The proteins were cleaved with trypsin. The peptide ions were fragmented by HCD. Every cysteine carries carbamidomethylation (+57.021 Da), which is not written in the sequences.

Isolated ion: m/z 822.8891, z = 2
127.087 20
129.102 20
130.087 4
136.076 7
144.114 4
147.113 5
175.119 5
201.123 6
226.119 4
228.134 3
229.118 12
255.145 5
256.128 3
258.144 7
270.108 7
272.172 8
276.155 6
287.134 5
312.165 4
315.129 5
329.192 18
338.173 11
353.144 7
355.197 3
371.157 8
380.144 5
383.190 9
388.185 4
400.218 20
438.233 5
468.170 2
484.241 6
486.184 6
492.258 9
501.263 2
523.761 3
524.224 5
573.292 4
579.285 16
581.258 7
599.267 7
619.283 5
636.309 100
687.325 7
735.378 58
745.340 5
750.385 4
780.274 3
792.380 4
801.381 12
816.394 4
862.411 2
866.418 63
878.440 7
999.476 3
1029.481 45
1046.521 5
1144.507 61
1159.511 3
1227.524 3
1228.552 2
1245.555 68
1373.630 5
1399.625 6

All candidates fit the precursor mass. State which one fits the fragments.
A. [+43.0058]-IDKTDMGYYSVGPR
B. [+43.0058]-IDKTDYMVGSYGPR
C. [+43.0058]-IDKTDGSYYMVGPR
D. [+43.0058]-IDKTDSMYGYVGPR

[+43.0058]-IDKTDYMVGSYGPR, listed as B.

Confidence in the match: 0.99
Assignments: 636.309 is y6, 1245.555 is y11, 866.418 is y8, 1144.507 is y10, 735.378 is y7, 1029.481 is y9, 400.218 is b3, 129.102 is a1, 329.192 is y3, 579.285 is y5, 492.258 is y4, 383.190 is b3-NH3, 272.172 is y2, 136.076 is Y immonium, 687.325 is y12++, 599.267 is b5-NH3, 484.241 is b4-NH3, 175.119 is y1, 380.144 is int. TDY, 619.283 is y6-NH3, 255.145 is y2-NH3, 312.165 is y3-NH3, 501.263 is b4